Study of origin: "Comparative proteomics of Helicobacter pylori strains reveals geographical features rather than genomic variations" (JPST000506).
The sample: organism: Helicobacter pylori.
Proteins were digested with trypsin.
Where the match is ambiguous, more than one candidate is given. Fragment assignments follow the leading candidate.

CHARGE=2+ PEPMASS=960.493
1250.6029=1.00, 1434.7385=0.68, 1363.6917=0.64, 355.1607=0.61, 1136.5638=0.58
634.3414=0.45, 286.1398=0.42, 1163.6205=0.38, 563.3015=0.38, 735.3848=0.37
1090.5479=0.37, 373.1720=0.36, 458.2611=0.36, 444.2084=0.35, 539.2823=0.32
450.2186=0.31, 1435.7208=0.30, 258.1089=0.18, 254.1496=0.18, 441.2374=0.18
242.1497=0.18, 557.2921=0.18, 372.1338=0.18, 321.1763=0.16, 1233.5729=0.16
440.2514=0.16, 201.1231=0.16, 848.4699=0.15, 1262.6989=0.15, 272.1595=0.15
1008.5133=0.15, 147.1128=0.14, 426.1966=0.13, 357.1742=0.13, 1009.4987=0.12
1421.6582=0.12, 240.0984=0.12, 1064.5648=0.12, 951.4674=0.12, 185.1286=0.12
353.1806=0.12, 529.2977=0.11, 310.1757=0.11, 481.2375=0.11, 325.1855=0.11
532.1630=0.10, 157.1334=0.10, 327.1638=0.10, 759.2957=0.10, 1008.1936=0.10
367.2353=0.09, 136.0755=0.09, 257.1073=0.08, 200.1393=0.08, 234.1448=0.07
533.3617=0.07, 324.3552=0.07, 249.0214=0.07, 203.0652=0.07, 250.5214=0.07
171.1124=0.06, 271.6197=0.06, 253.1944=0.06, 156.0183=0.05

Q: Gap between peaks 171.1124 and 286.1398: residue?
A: Difference 115.0274, in line with aspartate (D) (residue mass 115.0269).

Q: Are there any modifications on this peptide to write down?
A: Yes. Reportable: carbamidomethylation on C11.

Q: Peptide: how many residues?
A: 19 residues.

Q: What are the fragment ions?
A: 147.1128 (y1) | 234.1448 (y2) | 321.1763 (y3) | 450.2186 (y4) | 563.3015 (y5) | 634.3414 (y6) | 735.3848 (y7) | 848.4699 (y8) | 1008.5133 (y9) | 1136.5638 (y11) | 1250.6029 (y12) | 1363.6917 (y13) | 1434.7385 (y14) | 171.1124 (b2) | 286.1398 (b3) | 373.1720 (b4) | 557.2921 (b6) | 1233.5729 (y12-NH3) | 355.1607 (b4-H2O) | 539.2823 (b6-H2O) | 529.2977 (a6) | 157.1334 (internal IA-CO) | 185.1286 (internal IA) | 201.1231 (internal SI) | 203.0652 (internal DS) | 254.1496 (internal SIA-H2O) | 272.1595 (internal SIA)

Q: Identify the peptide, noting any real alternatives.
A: LGDSIAINGAC[+57.0215]LTAIESSK [0.99]

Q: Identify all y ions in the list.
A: y1, y2, y3, y4, y5, y6, y7, y8, y9, y11, y12, y13 and y14.